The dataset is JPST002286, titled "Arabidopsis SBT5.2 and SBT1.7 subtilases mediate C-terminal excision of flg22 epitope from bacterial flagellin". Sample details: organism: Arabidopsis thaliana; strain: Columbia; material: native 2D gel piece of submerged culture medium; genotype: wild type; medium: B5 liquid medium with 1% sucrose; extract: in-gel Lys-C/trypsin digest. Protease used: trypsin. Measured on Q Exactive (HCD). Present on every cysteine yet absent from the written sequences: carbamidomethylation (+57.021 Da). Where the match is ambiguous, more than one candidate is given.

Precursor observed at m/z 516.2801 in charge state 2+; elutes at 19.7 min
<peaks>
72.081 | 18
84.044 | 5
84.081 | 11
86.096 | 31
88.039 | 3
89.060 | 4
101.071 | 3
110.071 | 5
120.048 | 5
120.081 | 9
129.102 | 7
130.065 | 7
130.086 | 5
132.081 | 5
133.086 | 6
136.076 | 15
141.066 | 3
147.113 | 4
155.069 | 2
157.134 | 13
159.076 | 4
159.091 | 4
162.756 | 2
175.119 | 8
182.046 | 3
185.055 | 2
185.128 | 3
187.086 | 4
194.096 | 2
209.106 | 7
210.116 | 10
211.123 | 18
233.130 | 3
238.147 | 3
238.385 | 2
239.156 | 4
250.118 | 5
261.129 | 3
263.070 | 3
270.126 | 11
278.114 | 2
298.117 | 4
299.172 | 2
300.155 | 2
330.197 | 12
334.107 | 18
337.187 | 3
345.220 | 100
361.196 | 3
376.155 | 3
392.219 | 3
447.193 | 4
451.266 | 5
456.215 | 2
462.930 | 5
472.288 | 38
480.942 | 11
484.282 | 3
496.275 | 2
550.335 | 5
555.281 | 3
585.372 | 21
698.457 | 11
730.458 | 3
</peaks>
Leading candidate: ADM(ox)ILPISR
Match probability: 0.95
Alternatives: none
Theoretical neutral mass: 1030.5481 Da
Error: -2.4 ppm
Share of listed intensity explained: 28%
Backbone bonds with an ion: 4 of 8
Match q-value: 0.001
Measured neutral mass: 1030.546 Da
Order not fixed by the main ion series: A1-M3, P6-S8
Fragment annotation: 86.096 -> imm(L/I) | 88.039 -> imm(D) | 159.076 -> a2 | 175.119 -> y1 | 334.107 -> b3 | 376.155 -> int(DM(ox)I) | 447.193 -> b4 | 472.288 -> y4 | 484.282 -> precursor-CH4SO^2 | 496.275 -> b5-CH4SO | 585.372 -> y5 | 698.457 -> y6